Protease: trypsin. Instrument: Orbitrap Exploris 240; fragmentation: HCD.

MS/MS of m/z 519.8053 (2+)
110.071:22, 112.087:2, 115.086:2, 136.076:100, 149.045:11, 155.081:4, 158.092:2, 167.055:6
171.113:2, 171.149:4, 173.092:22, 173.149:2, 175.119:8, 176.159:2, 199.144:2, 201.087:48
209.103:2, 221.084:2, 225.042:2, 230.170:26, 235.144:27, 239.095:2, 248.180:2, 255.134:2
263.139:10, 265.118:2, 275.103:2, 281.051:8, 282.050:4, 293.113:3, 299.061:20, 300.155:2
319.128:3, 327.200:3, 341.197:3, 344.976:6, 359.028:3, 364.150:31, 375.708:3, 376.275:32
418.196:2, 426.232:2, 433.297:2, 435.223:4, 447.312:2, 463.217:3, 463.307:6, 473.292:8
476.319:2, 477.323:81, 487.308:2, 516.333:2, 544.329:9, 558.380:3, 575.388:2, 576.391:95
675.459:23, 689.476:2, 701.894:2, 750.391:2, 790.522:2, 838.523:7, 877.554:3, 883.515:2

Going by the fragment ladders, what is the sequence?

The precursor ion (m/z 519.8053, charge 2+) has a neutral mass of 1037.596 Da.

y-ion ladder, read starting at the C-terminus, from H2O plus a proton (19.018):
y1 376.275: +357.257 = K(+229.16)
y2 477.323: +101.048 = T
y3 576.391: +99.068 = V
y4 675.459: +99.068 = V
y5 838.523: +163.064 = Y
From the final y ion to the whole peptide (MH+): 200.08 = a mass that would fit A + E

b ladder, read from the N-terminal end, beginning with a proton (1.007):
b2 201.087: +200.080 = a mass that would fit A + E
b3 364.150: +163.063 = Y
b4 463.217: +99.067 = V
Step from the final b ion to the whole peptide (MH+ - H2O): 557.38 = residues left unassigned

What the steps support is {200.080}YVVTK(tmt); they leave the rest open.

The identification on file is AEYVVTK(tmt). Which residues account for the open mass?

200.080: AE, 200.080 by calculation
The peptide's calculated mass is 1037.596 Da.

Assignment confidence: highly likely, 95%
Assignments: 136.076 immonium Y, 576.391 y3, 477.323 y2, 201.087 b2, 376.275 y1, 364.150 b3, 235.144 int YV-CO, 230.170 cleaved tag, 675.459 y4, 173.092 a2, 263.139 int YV, 838.523 y5, 171.149 int VV-CO, 435.223 a4, 293.113 int EY, 463.217 b4, 558.380 y3-H2O, 265.118 int EY-CO, 199.144 int VV, 275.103 int EY-H2O